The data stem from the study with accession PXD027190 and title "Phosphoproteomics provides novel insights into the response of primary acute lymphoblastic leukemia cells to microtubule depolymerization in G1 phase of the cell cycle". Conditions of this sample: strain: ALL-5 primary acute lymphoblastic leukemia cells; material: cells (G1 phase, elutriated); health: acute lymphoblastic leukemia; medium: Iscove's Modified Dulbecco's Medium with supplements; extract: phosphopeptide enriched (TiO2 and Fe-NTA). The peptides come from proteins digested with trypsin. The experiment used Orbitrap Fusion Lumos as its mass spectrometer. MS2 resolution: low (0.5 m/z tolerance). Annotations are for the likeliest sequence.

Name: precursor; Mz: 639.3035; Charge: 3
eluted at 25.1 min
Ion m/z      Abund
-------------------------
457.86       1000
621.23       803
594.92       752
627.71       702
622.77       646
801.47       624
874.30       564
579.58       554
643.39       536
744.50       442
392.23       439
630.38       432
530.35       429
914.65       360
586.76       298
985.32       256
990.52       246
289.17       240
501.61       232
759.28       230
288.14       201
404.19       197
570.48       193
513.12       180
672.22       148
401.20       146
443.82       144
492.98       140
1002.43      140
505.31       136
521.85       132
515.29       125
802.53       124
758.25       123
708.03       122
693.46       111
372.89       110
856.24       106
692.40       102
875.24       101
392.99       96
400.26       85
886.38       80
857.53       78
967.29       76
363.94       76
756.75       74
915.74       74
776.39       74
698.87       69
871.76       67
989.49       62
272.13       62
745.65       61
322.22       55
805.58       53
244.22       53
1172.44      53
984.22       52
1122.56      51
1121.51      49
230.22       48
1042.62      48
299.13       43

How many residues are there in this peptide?
Residues: 15.

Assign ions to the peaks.
mz,ion
457.86,b7++
622.77,b10++
801.47,b6
874.30,y7
579.58,b9++
643.39,b4
744.50,b5
530.35,b3
914.65,b7
586.76,y10++
985.32,y8-NH3
289.17,y2
501.61,y8++
759.28,y6
404.19,y3
570.48,b9-H2O++
672.22,y5
401.20,b6++
1002.43,y8
505.31,y4
521.85,b8++
802.53,b6 isotope
708.03,b12-H3PO4++
372.89,b5++
856.24,y7-H2O
875.24,y7 isotope
915.74,b7 isotope
776.39,y7-H3PO4
272.13,y2-NH3
745.65,b5 isotope
322.22,b4++
805.58,b13-H2O++
1172.44,y10
1042.62,b8

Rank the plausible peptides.
[TMT6plex]-SNVLTGLQDSS[Phospho]TDNR, probability 0.90; else [TMT6plex]-SNVLTGLQDSST[Phospho]DNR, probability 0.05
The fragments leave the site open.

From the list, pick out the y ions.
y2, y3, y4, y5, y6, y7, y8 and y10.

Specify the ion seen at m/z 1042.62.
You are looking at b8 at m/z 1042.62, which corresponds to the first 8 residues (SNVLTGLQ), charge 1+.

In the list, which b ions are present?
b3, b4, b5, b6, b7, b8, b9 and b10.

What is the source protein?
E3 SUMO-protein ligase CBX4 (CBX4, O00257), residues 90 to 104.